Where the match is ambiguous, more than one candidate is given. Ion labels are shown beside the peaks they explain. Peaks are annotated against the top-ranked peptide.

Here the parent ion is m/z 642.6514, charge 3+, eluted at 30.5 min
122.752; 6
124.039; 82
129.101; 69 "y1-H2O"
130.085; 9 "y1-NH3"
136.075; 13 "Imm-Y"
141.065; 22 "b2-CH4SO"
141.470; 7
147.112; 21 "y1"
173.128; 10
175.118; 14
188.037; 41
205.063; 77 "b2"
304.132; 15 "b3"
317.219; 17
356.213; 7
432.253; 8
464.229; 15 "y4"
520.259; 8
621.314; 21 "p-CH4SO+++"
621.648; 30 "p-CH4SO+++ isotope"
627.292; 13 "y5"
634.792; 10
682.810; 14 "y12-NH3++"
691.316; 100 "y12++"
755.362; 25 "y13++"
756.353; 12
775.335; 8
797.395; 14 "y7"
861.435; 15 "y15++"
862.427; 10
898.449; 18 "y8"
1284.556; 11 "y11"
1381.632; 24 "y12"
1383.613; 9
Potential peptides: {"GM[Oxidation]VIKPPC[Carbamidomethyl]ETGLYSTEK": "high"}
Mods: oxidation on M2 and carbamidomethylation on C8
Mass error: +2.6 ppm
Explained intensity: 68%
Backbone bonds with an ion: 10 of 16
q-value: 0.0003
Protein: Argonaute protein wago-1 (wago-1, Q21770)
Protein positions: 566-582
Organism: Caenorhabditis elegans
Precursor neutral mass: 1924.932 Da
Order taken from the database: G1-M2, P7-E9, G11-L12, S14-E16

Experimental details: Sample: Caenorhabditis elegans. The sample: material: embryos; treatment: heat stress (26 °C); extract: GFP-Trap immunoprecipitation. Digestion enzyme: trypsin. The fragmentation method was HCD, and the measurements were made on Orbitrap Exploris 480.